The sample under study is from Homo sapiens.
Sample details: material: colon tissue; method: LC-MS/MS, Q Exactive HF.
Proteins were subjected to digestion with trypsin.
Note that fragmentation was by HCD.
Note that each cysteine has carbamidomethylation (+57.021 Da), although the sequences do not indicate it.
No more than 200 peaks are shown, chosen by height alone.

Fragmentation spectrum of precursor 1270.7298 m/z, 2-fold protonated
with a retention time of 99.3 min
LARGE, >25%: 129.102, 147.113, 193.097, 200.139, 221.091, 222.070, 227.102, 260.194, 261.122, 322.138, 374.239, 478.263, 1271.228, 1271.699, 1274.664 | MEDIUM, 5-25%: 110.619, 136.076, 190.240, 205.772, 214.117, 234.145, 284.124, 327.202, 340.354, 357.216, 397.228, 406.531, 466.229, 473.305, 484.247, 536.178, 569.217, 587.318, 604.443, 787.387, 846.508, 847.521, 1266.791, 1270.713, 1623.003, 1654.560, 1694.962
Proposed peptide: GYTPEGTVLTVRPPLLPYIVNIK (strong)
Calculated mass: 2539.4414 Da | Precursor error: +1.4 ppm | Bond coverage: 9 of 22 | Source protein: Nitric oxide-associated protein 1 (NOA1, Q8NC60) | Position in protein: 645-667 | Organism: Homo sapiens | Precursor neutral mass: 2539.445 Da
Labelled peaks: 147.113 y1 | 260.194 y2 | 374.239 y3 | 473.305 y4 | 846.508 y7 | 1266.791 y11 | 1623.003 y14 | 221.091 b2 | 322.138 b3 | 1274.664 b12 | 1694.962 b16 | 129.102 y1-H2O | 357.216 y3-NH3 | 193.097 a2 | 214.117 internal VN | 227.102 internal PE | 261.122 internal PY | 284.124 internal PEG | 327.202 internal IVN | 587.318 internal PYIVN | 136.076 imm. Y